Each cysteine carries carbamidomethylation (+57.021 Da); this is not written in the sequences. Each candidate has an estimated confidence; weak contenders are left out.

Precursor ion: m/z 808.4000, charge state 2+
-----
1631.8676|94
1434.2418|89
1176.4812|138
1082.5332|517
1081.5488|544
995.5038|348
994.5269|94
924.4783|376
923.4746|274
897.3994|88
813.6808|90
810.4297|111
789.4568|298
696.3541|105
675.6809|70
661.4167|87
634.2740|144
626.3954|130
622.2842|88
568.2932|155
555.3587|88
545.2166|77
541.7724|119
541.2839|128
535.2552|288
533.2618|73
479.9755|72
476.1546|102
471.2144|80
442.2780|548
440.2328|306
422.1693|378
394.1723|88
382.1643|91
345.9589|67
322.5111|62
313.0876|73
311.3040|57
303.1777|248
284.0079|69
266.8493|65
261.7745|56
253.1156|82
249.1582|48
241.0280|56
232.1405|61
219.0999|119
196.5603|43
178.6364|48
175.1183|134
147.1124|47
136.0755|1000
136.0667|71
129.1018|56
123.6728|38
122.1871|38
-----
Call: (-17.03)-QFYISANLQQHQR
Posterior probability: 0.99
Competing matches: -
Modifications: cyclisation to pyroglutamate on the N-terminus
Monoisotopic mass: 1614.7903 Da
Error: -3.0 ppm
Intensity explained: 43%
From protein: Zinc finger protein 211 (ZNF211, Q13398)
Residues: 143-155
Organism: Homo sapiens
Precursor neutral mass: 1614.785 Da
Order taken from the database: Q1-Y3, N7-L8
What each peak is:
- 136.0755: Imm-Y
- 175.1183: y1
- 303.1777: y2
- 394.1723: a3
- 422.1693: b3
- 440.2328: y3
- 535.2552: b4
- 541.2839: y9(2+)
- 568.2932: y4
- 622.2842: b5
- 696.3541: y5
- 923.4746: y7
- 994.5269: y8
- 1081.5488: y9

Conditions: The sample comes from Homo sapiens. The peptides result from digestion with trypsin. Dissociation method: HCD.